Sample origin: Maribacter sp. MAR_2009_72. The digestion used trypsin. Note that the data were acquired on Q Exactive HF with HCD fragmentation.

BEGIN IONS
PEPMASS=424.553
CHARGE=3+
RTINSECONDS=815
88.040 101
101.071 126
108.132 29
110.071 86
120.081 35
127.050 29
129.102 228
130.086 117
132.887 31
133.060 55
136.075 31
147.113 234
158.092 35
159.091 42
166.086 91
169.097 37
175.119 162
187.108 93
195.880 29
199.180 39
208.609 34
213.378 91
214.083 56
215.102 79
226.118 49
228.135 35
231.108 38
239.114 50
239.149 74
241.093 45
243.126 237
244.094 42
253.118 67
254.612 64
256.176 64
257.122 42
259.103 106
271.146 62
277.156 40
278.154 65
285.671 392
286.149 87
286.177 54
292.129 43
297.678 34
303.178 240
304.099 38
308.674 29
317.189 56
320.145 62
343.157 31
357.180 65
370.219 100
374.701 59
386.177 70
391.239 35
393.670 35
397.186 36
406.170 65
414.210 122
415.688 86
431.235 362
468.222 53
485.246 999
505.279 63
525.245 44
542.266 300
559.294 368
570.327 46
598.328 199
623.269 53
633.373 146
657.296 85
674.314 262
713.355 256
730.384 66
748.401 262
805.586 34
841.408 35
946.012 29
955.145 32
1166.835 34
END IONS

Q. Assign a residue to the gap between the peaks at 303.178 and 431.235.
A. The gap is 128.057, which matches glutamine (Q), residue mass 128.059.

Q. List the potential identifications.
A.
1. VRNDLDQQQR 99%

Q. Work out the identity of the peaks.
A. 175.119: y1 | 303.178: y2 | 431.235: y3 | 559.294: y4 | 674.314: y5 | 256.176: b2 | 370.219: b3 | 485.246: b4 | 243.126: b4++ | 598.328: b5 | 713.355: b6 | 357.180: b6++ | 841.408: b7 | 158.092: y1-NH3 | 286.149: y2-NH3 | 414.210: y3-NH3 | 542.266: y4-NH3 | 657.296: y5-NH3 | 239.149: b2-NH3 | 468.222: b4-NH3 | 244.094: internal DQ | 257.122: internal QQ | 386.177: internal RND | 88.040: Imm-D | 101.071: Imm-Q

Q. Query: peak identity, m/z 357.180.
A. The ion at m/z 357.180 is b6++, corresponding to the first 6 residues (VRNDLD), charge 2+.

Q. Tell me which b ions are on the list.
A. b2, b3, b4, b5, b6 and b7.

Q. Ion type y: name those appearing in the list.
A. y1, y2, y3, y4 and y5.